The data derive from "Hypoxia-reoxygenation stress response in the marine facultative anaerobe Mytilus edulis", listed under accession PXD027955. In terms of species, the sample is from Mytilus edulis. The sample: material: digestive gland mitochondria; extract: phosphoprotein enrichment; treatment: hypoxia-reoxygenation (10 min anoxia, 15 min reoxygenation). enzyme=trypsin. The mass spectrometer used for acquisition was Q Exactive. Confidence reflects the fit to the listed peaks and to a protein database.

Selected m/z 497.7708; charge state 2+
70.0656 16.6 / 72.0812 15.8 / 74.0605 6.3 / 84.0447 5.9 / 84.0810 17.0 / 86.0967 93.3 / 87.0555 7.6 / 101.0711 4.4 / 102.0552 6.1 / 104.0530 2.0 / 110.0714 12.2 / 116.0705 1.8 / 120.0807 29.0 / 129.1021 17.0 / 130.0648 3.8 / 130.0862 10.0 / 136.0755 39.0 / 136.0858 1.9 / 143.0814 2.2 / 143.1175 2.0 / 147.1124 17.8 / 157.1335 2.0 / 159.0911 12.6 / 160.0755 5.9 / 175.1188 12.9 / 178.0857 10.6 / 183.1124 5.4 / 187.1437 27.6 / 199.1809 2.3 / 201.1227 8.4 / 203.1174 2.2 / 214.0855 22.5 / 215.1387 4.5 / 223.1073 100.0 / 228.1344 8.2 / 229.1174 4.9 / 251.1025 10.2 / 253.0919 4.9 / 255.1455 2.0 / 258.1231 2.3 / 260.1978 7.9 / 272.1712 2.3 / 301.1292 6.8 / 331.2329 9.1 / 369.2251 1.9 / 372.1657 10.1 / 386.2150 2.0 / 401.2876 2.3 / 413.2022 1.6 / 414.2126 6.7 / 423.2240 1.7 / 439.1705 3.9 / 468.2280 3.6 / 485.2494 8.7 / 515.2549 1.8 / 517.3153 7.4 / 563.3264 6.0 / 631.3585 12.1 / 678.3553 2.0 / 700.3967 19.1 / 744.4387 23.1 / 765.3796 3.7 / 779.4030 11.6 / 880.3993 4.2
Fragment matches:
147.1124 → y1
260.1978 → y2
331.2329 → y3
517.3153 → y4
631.3585 → y5
744.4387 → y6
251.1025 → b2
129.1021 → y1-H2O
130.0862 → y1-NH3
223.1073 → a2
228.1344 → internal LN
258.1231 → internal WA
301.1292 → internal NW
372.1657 → internal NWA
414.2126 → internal LNW
485.2494 → internal LNWA
84.0810 → imm K-NH3
86.0967 → imm L/I
87.0555 → imm N
136.0755 → imm Y
159.0911 → imm W
What it could be: {"SYLNWALK": "very high"}
Modifications: none
Calculated monoisotopic mass: 993.5284 Da
Mass error: -1.3 ppm
Explained intensity: 59%
Cleavages seen: 6 of 7
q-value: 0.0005
Measured neutral mass: 993.527 Da